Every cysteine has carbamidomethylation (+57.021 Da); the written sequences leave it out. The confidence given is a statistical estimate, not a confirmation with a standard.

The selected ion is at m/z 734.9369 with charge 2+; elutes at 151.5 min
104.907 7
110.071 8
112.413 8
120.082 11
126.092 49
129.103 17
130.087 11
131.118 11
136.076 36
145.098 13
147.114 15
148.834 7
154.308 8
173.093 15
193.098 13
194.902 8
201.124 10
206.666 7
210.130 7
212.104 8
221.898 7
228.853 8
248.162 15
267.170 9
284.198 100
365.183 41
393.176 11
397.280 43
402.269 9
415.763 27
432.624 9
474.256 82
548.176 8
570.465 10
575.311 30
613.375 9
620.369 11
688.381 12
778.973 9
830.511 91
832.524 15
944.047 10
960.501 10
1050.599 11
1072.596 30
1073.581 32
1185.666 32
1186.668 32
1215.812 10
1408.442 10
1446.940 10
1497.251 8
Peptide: (ac)-IKLLEAAITPETK (99%)
Theoretical neutral mass: 1467.8548 Da
Precursor mass error: +3.0 ppm
Backbone bonds with an ion: 7 of 12
Source protein: Cystathionine gamma-lyase (CTH, P32929)
Residues whose order the peaks leave open: I1-K2, L4-A7, P10-E11
Peak assignments:
m/z 147.11: y(1)
m/z 248.16: y(2)
m/z 474.26: y(4)
m/z 575.31: y(5)
m/z 688.38: y(6)
m/z 1072.60: y(10)
m/z 1185.67: y(11)
m/z 284.20: b(2)
m/z 397.28: b(3)
m/z 129.10: y(1)-H2O
m/z 130.09: y(1)-NH3
m/z 267.17: b(2)-NH3
m/z 1186.67: y(11) M+1

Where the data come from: In terms of species, the sample is from Homo sapiens. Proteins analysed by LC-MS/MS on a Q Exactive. Sample details: method: Q Exactive, LC-MS/MS. Digestion was done with trypsin. Fragmentation method: HCD.